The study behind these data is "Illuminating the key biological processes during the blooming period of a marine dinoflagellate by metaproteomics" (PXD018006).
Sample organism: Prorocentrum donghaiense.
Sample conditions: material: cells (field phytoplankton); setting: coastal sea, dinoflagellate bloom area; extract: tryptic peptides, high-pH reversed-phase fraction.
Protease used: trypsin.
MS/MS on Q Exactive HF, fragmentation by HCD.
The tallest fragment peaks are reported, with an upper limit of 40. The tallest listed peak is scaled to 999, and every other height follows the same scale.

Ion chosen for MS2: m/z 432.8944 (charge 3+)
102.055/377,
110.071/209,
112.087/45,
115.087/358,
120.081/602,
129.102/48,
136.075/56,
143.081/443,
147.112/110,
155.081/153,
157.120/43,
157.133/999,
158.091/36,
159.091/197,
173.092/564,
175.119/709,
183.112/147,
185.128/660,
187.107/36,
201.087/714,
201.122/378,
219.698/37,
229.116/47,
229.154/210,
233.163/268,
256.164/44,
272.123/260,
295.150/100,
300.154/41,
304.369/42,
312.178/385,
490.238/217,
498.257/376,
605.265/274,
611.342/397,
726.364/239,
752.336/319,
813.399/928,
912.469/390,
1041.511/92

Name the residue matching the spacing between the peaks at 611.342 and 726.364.
Here the gap is 115.022, a match for aspartate (D) with its residue mass of 115.027.

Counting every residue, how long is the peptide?
It has 11 residues.

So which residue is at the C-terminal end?
That is arginine (R).

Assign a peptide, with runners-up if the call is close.
LAAEVSDLWHR (99%)

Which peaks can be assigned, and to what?
175.119,y1
312.178,y2
498.257,y3
611.342,y4
726.364,y5
813.399,y6
912.469,y7
1041.511,y8
185.128,b2
256.164,b3
158.091,y1-17
295.150,y2-17
157.133,a2
115.087,internal AA-28
143.081,internal AA
173.092,internal AE-28
187.107,internal VS
201.087,internal AE
201.122,internal EV-28
229.116,internal EV
272.123,internal AAE
300.154,internal AEV
102.055,Imm-E
110.071,Imm-H
112.087,Imm-R-17
159.091,Imm-W

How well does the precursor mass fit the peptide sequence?
Computed m/z 432.8947, giving -0.7 ppm error.